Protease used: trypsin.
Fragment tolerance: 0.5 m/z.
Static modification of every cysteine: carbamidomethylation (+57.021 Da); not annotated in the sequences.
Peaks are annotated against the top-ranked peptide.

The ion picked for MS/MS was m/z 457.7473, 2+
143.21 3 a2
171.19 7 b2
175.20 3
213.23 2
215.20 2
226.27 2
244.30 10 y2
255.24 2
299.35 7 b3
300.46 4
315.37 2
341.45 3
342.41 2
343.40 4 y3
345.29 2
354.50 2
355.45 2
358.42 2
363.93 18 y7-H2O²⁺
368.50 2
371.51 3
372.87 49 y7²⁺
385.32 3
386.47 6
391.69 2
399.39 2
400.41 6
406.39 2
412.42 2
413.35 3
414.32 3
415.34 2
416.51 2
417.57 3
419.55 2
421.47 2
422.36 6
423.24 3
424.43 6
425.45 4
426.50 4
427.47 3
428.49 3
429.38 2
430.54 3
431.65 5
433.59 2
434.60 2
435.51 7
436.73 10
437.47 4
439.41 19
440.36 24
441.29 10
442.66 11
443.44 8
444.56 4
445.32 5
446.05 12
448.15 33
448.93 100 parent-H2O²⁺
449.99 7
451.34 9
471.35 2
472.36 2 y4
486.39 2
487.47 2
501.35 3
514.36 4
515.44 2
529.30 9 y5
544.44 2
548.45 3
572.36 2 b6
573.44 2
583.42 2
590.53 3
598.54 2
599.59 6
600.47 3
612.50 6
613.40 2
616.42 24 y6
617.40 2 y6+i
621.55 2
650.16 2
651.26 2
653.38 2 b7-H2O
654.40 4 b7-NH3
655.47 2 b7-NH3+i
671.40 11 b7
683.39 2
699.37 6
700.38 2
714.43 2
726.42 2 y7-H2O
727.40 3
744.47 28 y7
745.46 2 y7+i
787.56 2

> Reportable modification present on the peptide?
No, nothing to report.

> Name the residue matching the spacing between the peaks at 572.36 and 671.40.
With a residue mass of 99.07, valine (V) matches the gap of 99.04.

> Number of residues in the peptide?
9 residues in total.

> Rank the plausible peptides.
AVQSGEVPK, probable, 90%

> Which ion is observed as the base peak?
The peak at m/z 448.93 comes from parent-H2O²⁺, that is, the whole peptide after loss of water.

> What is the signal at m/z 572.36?
The peak at m/z 572.36 comes from b6, that is, the first 6 residues (AVQSGE), charge 1+.

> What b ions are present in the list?
b2, b3, b6 and b7.

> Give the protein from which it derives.
COP9 signalosome complex subunit 6 (A0A8W8IJM9), residues 235 to 243 (other genes whose proteins hold it: 1).